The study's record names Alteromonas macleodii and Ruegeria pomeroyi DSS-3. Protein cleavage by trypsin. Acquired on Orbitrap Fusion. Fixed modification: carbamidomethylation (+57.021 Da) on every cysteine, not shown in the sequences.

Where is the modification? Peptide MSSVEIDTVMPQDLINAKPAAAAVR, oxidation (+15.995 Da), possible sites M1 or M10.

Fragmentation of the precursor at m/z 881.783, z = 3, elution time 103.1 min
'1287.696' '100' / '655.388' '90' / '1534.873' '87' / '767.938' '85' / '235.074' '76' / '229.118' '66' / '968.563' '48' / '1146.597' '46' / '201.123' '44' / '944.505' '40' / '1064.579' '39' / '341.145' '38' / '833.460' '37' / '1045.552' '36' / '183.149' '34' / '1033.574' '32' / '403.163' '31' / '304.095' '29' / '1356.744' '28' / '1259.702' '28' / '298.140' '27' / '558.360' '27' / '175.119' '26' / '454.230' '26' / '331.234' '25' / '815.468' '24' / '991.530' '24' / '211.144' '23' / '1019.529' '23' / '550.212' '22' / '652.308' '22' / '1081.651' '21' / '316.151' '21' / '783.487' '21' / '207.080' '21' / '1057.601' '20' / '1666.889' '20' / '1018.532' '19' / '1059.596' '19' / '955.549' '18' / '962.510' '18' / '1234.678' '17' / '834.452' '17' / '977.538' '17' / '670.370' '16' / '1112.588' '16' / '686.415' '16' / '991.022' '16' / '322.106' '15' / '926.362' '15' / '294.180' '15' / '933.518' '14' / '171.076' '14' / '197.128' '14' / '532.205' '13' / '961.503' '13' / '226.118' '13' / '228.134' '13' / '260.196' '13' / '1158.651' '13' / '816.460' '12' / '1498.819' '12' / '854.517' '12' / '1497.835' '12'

The evidence from b2 at 235.074, b5 at 550.212 and y16(2+) at 833.460 fits M1 and not M10. The modification is on M1: M[Oxidation]SSVEIDTVMPQDLINAKPAAAAVR.

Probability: 0.99
Peak assignments: {"171.076": "b2-CH4SO", "175.119": "y1", "207.080": "a2", "235.074": "b2", "298.140": "int(SVE-H2O)", "304.095": "b3-H2O", "316.151": "int(SVE)", "322.106": "b3", "341.145": "int(PQD)", "403.163": "b4-H2O", "454.230": "int(PQDL)", "532.205": "b5-H2O", "550.212": "b5", "655.388": "y7", "767.938": "y15(2+)", "783.487": "y8", "833.460": "y16(2+)", "854.517": "y9", "933.518": "y18(2+)", "968.563": "y10", "991.022": "y19(2+)", "991.530": "y19(2+) iso1", "1081.651": "y11", "1534.873": "y15"}
Probable co-eluting peptide: VELSYRPVITEPLTTEEQGGIALK (3+), giving b2 229.118, y2 260.196, y3 331.234, y6 558.360, y7 686.415, y9 944.505, y10 1045.552, b9 1057.601, y11 1146.597, b10 1158.651, b11 1287.696, y13 1356.744, b13 1497.835